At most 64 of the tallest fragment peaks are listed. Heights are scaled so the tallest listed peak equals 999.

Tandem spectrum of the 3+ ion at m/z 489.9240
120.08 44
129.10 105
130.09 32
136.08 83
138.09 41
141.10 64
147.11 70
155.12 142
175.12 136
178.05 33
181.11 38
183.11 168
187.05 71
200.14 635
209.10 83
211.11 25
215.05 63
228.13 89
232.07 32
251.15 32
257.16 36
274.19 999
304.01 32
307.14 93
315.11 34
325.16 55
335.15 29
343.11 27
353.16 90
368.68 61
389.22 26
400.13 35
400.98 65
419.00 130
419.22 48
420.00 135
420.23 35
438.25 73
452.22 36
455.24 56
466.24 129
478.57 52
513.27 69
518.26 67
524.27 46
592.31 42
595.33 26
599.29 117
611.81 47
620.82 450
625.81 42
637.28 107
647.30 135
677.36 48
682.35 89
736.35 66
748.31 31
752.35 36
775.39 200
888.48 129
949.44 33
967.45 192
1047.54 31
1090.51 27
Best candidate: NLGGTHLKEEDVR, firm
PTMs: none
Formula: C61H102N20O22
Intensity explained: 52%
Species: Homo sapiens
Observed mass: 1466.750 Da
Termini: one end was not made by the enzyme
Stretches of unproven order: G4-T5
Fragment annotation:
* 175.12 = y1
* 200.14 = a2
* 211.11 = b2-NH3
* 228.13 = b2
* 251.15 = int. HL
* 257.16 = a3
* 274.19 = y2
* 353.16 = int. GGTH
* 389.22 = y3
* 513.27 = y8 2+
* 518.26 = y4
* 592.31 = y10 2+
* 611.81 = y11-H2O 2+
* 620.82 = y11 2+
* 647.30 = y5
* 677.36 = y12 2+
* 775.39 = y6
* 888.48 = y7

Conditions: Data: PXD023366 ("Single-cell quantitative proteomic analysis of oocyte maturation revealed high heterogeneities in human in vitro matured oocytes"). Sample: Homo sapiens. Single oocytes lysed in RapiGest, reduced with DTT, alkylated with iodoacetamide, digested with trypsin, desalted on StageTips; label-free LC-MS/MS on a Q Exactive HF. Conditions of this sample: material: oocyte (single cell); time: metaphase II; treatment: in vivo maturation. Digested with trypsin. The peptide ions were fragmented by HCD; the mass spectrometer was Q Exactive HF.